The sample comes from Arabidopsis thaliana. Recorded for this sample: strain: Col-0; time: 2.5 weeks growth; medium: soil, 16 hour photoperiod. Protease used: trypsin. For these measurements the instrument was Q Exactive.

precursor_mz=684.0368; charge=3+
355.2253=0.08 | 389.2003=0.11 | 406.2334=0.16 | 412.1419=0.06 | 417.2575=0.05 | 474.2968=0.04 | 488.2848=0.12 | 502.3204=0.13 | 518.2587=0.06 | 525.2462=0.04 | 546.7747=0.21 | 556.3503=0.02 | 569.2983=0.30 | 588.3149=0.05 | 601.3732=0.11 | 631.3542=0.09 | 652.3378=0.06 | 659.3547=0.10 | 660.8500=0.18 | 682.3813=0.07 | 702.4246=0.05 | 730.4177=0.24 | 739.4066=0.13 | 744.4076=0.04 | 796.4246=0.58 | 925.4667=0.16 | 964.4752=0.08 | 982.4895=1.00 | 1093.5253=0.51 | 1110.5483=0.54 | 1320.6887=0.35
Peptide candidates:
#1 IAAVFVEPIQGEGGIYSATK: high
PTMs: none | Chemical formula: C94H148N22O29 | Monoisotopic mass: 2049.0783 Da | Precursor mass error: +5.0 ppm | Intensity explained: 83% | Cleavages seen: 10 of 19 | Stretches of unproven order: I1-V6, P8-I9, S17-K20
Peak assignments:
355.2253=0.08 = unassigned | 389.2003=0.11 = unassigned | 406.2334=0.16 = y4 | 412.1419=0.06 = unassigned | 417.2575=0.05 = unassigned | 474.2968=0.04 = unassigned | 488.2848=0.12 = unassigned | 502.3204=0.13 = unassigned | 518.2587=0.06 = unassigned | 525.2462=0.04 = unassigned | 546.7747=0.21 = y11-H2O²⁺ | 556.3503=0.02 = unassigned | 569.2983=0.30 = y5 | 588.3149=0.05 = unassigned | 601.3732=0.11 = b6 | 631.3542=0.09 = unassigned | 652.3378=0.06 = y13-NH3²⁺ | 659.3547=0.10 = unassigned | 660.8500=0.18 = y13²⁺ | 682.3813=0.07 = y6 | 702.4246=0.05 = a7 | 730.4177=0.24 = b7 | 739.4066=0.13 = y7 | 744.4076=0.04 = unassigned | 796.4246=0.58 = y8 | 925.4667=0.16 = y9 | 964.4752=0.08 = y10-H2O | 982.4895=1.00 = y10 | 1093.5253=0.51 = y11-NH3 | 1110.5483=0.54 = y11 | 1320.6887=0.35 = y13